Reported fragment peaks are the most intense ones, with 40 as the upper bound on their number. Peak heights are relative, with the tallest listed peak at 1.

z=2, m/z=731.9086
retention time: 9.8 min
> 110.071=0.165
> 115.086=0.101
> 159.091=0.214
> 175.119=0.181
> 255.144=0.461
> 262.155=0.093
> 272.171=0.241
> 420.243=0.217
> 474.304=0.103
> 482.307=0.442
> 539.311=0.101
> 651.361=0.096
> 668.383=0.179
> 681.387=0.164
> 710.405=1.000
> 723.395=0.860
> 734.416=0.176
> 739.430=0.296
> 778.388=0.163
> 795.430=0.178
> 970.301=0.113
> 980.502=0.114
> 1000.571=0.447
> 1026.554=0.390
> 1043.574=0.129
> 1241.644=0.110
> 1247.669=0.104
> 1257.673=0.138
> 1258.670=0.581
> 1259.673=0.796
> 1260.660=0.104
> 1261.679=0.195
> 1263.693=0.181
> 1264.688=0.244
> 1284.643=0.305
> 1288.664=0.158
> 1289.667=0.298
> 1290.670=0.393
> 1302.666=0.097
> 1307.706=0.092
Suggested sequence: [+304.2071]-DFR[+0.9840]AWPLPR
Est. probability: 0.90
Close rivals: none
Modifications: a TMTpro tag on the N-terminus and citrullination on R3; Chemical formula: C63[13C]7H104N16[15N]2O16; Mass error: -1.8 ppm; Intensity explained: 38%; From protein: Microtubule-associated protein 6 (MAP6, Q96JE9); Residues: 159-167; Species: Homo sapiens; Measured neutral mass: 1461.803 Da; Stretches of unproven order: F2-R3, P6-L7
Marked peaks:
723.395,prec-NH3^2+
255.144,y2-NH3
482.307,y4
1026.554,y8-NH3
739.430,y6
272.171,y2
420.243,b1
159.091,W immonium
175.119,y1
668.383,y5
795.430,b4
1043.574,y8
539.311,a2
651.361,y5-NH3

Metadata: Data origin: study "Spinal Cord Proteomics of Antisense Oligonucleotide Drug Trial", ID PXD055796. Origin (species): Homo sapiens. Sample conditions: run type: fraction series; material: spinal cord tissue; extract: high-pH reversed-phase peptide fraction; fraction: 05. The proteins underwent trypsin digestion. Note that the data were acquired on Orbitrap Astral with HCD fragmentation.